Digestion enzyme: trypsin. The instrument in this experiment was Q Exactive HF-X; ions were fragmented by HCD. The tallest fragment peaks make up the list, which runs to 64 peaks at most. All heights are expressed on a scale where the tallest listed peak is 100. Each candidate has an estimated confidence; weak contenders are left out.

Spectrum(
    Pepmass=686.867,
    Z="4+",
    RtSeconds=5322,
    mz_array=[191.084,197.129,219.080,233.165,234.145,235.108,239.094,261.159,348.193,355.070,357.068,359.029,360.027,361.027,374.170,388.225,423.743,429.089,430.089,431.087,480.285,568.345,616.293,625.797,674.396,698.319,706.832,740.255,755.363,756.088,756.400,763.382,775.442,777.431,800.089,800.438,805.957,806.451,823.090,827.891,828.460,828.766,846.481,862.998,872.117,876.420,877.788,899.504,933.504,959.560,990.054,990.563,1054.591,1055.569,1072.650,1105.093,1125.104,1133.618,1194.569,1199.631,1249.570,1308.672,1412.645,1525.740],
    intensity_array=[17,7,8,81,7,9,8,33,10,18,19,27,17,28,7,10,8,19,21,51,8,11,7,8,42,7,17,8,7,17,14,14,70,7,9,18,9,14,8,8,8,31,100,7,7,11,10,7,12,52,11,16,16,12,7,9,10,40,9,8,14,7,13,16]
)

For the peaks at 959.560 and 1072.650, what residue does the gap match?
Subtraction gives 113.090, which matches the residue mass of leucine or isoleucine (L/I) (113.084).

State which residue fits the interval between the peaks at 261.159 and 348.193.
The gap comes to 87.034. The residue that fits is serine (S), residue mass 87.032.

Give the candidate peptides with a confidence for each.
1. IFSMGTELTRPFEYLLATGNLRSK, 0.99

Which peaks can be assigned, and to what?
* 191.084 = internal SM-28
* 219.080 = internal SM
* 233.165 = a2
* 234.145 = y2
* 235.108 = internal FS
* 261.159 = b2
* 348.193 = b3
* 374.170 = internal PFE
* 388.225 = y7^2
* 423.743 = y8^2
* 480.285 = y9^2
* 674.396 = y6
* 755.363 = b13^2
* 756.088 = y20^3
* 756.400 = y13^2
* 775.442 = y7
* 827.891 = b14-18^2
* 828.460 = y8-18
* 828.766 = y22^3
* 846.481 = y8
* 877.788 = y23^3
* 933.504 = y16^2
* 959.560 = y9
* 990.054 = y17^2
* 990.563 = y17^2 iso1
* 1054.591 = y18^2
* 1072.650 = y10
* 1105.093 = y19^2
* 1125.104 = y20-17^2
* 1133.618 = y20^2

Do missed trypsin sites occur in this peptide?
Missed cleavages: 1; C-terminal to R22.

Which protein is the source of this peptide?
DNA-directed RNA polymerase I subunit RPA2 (Polr1b, P70700), residues 419 to 442.

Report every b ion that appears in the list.
b2, b3 and b13.